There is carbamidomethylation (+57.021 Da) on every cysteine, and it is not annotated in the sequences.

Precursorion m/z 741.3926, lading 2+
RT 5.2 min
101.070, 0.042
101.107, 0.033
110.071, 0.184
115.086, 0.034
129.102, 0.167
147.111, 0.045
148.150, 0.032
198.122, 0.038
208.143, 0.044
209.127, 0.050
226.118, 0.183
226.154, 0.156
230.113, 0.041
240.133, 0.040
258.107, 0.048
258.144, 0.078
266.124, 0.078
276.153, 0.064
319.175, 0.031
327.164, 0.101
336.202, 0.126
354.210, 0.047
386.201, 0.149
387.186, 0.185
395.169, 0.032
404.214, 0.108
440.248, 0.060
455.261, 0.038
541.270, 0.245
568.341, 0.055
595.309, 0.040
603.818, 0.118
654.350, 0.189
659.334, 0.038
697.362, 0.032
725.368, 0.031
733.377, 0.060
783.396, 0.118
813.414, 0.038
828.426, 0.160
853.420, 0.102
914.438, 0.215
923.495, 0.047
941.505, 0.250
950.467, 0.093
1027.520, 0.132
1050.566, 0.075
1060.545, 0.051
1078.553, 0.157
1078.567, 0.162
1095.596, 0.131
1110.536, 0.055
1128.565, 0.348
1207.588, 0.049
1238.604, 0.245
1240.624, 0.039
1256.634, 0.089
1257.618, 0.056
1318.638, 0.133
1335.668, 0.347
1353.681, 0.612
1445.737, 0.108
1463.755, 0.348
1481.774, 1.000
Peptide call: KPQTLMELHQEK [0.50]; else KPQTLMEIHQEK [0.50]
These differ only by I and L, which have the same mass.
Precursor neutral mass: 1480.771 Da
Explained peaks for the leading candidate:
Imm-Q	101.070
a1	101.107
Imm-H	110.071
y1-H2O	129.102
y1	147.111
internal-PQ-CO	198.122
b2-H2O	208.143
b2-NH3	209.127
internal-PQ	226.118
b2	226.154
internal-QT	230.113
internal-QE	258.107
y2-H2O	258.144
internal-HQ	266.124
y2	276.153
internal-PQT	327.164
b3-H2O	336.202
b3	354.210
y3-H2O	386.201
y3-NH3	387.186
y3	404.214
internal-PQTL	440.248
b4	455.261
y4	541.270
b5	568.341
b10-NH3 2+	595.309
b10 2+	603.818
y5	654.350
b11-H2O 2+	659.334
y6	783.396
b7	828.426
y7	914.438
b8-H2O	923.495
b8	941.505
y8	1027.520
a9	1050.566
b9-H2O	1060.545
b9	1078.567
y9	1128.565
y10-H2O	1238.604
y10	1256.634
b11-NH3	1318.638
b11	1335.668
y11	1353.681
p	1481.774

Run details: Digestion enzyme: trypsin. Acquisition was done on Orbitrap Fusion Lumos.